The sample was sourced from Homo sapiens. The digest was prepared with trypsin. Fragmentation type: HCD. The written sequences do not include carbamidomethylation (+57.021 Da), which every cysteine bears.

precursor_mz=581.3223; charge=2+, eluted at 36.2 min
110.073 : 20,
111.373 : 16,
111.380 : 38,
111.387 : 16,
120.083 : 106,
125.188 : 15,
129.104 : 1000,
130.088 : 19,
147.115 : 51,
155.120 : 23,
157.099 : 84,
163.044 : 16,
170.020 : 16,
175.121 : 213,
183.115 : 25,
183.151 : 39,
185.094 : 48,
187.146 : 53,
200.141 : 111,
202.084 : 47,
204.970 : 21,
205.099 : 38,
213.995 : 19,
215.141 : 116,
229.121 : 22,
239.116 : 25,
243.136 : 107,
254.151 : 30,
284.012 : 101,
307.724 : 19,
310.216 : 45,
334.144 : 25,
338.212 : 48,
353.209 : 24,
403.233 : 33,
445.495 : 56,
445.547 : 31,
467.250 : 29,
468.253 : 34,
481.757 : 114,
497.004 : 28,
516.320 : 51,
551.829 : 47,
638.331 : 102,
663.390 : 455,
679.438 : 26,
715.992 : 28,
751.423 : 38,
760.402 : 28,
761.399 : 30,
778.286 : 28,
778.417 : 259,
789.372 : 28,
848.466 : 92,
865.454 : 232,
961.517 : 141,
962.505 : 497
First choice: AKPSN(deam)FLLDR (99%)
PTMs: deamidation on N5
Formula: C52H84N14O16
Protein's organism: Homo sapiens
Measured neutral mass: 1160.630 Da
Residues the ladder does not order: A1-K2, L8-D9
Annotated peaks: 962.51 is y8; 663.39 is y5; 778.42 is y6; 865.45 is y7; 175.12 is y1; 481.76 is y8²⁺; 200.14 is b2; 120.08 is imm F; 157.10 is int(PS-CO); 516.32 is y4; 185.09 is int(PS); 403.23 is y3; 761.40 is y6-NH3; 760.40 is y6-H2O; 183.12 is b2-NH3; 229.12 is int(LD)